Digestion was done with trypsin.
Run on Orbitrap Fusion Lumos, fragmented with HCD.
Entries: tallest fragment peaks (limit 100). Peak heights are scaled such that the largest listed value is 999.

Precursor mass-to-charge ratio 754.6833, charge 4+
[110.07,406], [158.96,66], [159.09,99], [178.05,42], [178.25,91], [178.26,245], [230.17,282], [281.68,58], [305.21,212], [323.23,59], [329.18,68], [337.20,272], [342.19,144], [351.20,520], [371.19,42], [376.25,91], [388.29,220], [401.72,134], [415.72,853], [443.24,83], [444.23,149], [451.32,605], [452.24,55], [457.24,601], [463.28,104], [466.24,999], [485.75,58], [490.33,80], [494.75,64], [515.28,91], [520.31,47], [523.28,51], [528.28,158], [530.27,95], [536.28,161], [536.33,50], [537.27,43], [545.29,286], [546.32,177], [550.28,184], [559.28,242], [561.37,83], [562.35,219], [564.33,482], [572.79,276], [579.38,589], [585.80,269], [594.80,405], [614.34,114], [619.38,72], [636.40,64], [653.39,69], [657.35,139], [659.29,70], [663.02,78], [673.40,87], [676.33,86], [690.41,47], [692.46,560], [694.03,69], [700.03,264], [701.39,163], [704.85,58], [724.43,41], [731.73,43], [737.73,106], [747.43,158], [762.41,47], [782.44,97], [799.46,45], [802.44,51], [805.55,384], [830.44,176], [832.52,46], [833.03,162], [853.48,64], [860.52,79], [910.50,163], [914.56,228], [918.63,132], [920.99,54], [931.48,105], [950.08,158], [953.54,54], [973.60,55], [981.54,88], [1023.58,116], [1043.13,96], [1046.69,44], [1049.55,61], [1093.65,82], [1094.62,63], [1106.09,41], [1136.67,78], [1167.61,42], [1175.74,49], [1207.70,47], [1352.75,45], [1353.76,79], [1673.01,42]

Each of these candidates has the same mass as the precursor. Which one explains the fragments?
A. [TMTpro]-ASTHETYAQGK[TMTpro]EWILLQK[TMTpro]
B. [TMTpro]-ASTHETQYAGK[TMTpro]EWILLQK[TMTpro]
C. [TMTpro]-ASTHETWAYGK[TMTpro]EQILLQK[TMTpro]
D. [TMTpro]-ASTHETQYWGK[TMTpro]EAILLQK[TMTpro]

C, i.e. [TMTpro]-ASTHETWAYGK[TMTpro]EQILLQK[TMTpro]. b and y ions matched to peaks: 20 for A, 21 for B, 32 for C and 22 for D.

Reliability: confident
Assigned peaks: 466.24: b6(2+); 415.72: b5(2+); 451.32: y1; 457.24: b6-H2O(2+); 579.38: y2; 692.46: y3; 351.20: b4(2+); 564.33: b3; 110.07: imm H; 594.80: b8(2+); 805.55: y4; 585.80: b8-H2O(2+); 700.03: b13(3+); 559.28: b7(2+); 914.56: y10(2+); 562.35: y2-NH3; 305.21: tag ion; 550.28: b7-H2O(2+); 546.32: b3-H2O; 830.44: b5; 701.39: b4; 833.03: y9(2+); 950.08: y11(2+); 747.43: internal-GK[TMTpro]EQ; 342.19: b4-H2O(2+); 657.35: b12(3+); 918.63: y5; 614.34: b11(3+); 737.73: b14(3+); 931.48: b6; 463.28: b2; 159.09: imm W; 782.44: internal-YGK[TMTpro]E; 1043.13: y12(2+); 376.25: b1; 673.40: a4; 676.33: b9(2+); 561.37: y2-H2O; 1093.65: y13(2+); 490.33: internal-GK[TMTpro]; 619.38: internal-GK[TMTpro]E; 653.39: internal-YGK[TMTpro]; 1049.55: b13(2+); 281.68: y2-NH3(2+); 704.85: b10(2+); 920.99: b11(2+); 802.44: a5; 536.33: a3; 1175.74: y7; 690.41: internal-K[TMTpro]EQ; 1046.69: y6; 371.19: internal-EQI; 724.43: internal-AYGK[TMTpro]; 1106.09: b14(2+)